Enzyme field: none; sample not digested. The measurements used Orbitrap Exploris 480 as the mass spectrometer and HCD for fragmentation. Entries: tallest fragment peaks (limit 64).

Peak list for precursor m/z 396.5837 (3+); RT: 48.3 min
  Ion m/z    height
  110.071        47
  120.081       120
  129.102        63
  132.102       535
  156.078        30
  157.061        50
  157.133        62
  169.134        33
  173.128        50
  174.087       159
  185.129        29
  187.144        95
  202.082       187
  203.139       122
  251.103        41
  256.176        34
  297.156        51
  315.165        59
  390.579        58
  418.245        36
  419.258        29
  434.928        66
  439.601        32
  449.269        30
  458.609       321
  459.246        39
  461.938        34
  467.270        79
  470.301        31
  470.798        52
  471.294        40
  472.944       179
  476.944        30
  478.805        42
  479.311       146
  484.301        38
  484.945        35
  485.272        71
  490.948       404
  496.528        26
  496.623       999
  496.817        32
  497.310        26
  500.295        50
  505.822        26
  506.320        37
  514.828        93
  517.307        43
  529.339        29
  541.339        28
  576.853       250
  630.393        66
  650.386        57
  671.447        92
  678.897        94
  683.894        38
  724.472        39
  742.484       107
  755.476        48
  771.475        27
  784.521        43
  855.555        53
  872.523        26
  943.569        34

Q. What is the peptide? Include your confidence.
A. NSIKKLSTIAL 99%

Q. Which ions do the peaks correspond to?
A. {"132.102": "y1", "202.082": "b2", "174.087": "a2", "203.139": "y2", "315.165": "b3", "390.579": "prec-H2O³⁺", "297.156": "b3-H2O", "484.301": "b9-H2O²⁺", "185.129": "y2-H2O", "771.475": "b7", "872.523": "b8"}

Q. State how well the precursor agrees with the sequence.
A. Theoretical m/z = 396.5835, thus error = +0.6 ppm.

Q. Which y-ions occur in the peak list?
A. y1 and y2.

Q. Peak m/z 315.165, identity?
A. The identity of the m/z 315.165 peak is b3: the first 3 residues (NSI), charge 1+.

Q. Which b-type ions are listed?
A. b2, b3, b7 and b8.